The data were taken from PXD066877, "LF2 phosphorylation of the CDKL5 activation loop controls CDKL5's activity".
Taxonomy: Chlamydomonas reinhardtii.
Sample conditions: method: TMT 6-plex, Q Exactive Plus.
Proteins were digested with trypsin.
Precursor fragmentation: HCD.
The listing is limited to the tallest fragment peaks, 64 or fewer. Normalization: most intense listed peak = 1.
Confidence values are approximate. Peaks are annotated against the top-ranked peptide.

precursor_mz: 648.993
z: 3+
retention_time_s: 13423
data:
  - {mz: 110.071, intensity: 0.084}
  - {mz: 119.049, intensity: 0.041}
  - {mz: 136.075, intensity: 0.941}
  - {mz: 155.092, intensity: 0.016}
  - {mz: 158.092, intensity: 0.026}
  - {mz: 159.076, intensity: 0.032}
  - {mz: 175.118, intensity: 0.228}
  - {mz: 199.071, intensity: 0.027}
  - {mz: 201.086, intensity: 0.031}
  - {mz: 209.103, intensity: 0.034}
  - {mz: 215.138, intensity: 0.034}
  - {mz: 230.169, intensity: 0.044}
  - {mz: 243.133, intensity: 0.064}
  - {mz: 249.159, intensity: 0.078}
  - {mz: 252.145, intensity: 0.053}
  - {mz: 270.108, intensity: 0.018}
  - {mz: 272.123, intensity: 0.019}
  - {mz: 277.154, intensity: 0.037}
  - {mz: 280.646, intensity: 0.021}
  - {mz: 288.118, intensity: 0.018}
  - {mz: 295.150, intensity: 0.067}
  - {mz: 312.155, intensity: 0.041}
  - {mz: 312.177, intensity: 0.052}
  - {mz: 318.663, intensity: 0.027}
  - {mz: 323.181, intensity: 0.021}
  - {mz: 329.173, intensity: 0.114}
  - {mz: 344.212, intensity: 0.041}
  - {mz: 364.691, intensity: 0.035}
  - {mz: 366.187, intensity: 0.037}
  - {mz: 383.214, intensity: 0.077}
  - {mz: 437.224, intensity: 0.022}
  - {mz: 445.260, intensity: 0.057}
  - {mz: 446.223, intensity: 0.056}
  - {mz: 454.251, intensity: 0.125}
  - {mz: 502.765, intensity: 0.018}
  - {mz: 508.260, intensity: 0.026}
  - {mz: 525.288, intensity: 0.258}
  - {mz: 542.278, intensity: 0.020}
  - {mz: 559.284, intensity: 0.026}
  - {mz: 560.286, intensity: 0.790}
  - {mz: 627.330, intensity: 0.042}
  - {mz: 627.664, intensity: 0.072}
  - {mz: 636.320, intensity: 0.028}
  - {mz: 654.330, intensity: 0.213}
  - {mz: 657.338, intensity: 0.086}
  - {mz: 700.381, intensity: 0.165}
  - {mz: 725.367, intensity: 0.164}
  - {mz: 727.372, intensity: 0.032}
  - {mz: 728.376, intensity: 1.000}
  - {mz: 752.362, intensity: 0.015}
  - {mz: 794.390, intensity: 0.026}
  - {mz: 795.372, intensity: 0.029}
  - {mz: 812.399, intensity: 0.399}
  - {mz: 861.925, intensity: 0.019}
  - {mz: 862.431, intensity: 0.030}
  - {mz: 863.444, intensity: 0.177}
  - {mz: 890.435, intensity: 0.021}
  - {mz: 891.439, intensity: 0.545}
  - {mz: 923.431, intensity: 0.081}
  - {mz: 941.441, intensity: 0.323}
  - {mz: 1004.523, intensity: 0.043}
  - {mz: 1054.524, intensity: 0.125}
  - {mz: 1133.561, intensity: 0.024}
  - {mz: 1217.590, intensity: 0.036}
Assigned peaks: 175.118 y_1 +R | 312.177 y_2 +H | 383.214 y_3 +A | 454.251 y_4 +A | 525.288 y_5 +A | 654.330 y_6 +E | 725.367 y_7 +A | 812.399 y_8 +S | 941.441 y_9 +E | 1054.524 y_10 +L | 1217.590 y_11 +Y | 344.212 b_1 +[TMT6plex]-N | 445.260 b_2 +T | 560.286 b_3 +D | 657.338 b_4 +P | 728.376 b_5 +A | 891.439 b_6 +Y | 1004.523 b_7 +L | 1133.561 b_8 +E | 158.092 y_1-NH3 | 295.150 y_2-NH3 | 366.187 y_3-NH3 | 437.224 y_4-NH3 | 508.260 y_5-NH3 | 636.320 y_6-H2O | 318.663 y_6-H2O²⁺ | 794.390 y_8-H2O | 795.372 y_8-NH3 | 923.431 y_9-H2O | 542.278 b_3-H2O | 700.381 a_5 | 863.444 a_6 | 159.076 internal SA | 201.086 internal AE | 209.103 internal AH | 215.138 internal LE-CO | 243.133 internal LE | 249.159 internal YL-CO | 270.108 internal ESA-H2O | 272.123 internal AEA | 277.154 internal YL | 288.118 internal ESA | 110.071 H immonium | 136.075 Y immonium | 230.169 cleaved tag
Proposed peptide: [TMT6plex]-NTDPAYLESAEAAAHR
Confidence: 0.99
Molecular formula: C80[13C]4H130N23[15N]O29
Calculated mass: 1943.9540 Da
Bonds covered: 15 of 15
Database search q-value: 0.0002
Stretches of unproven order: none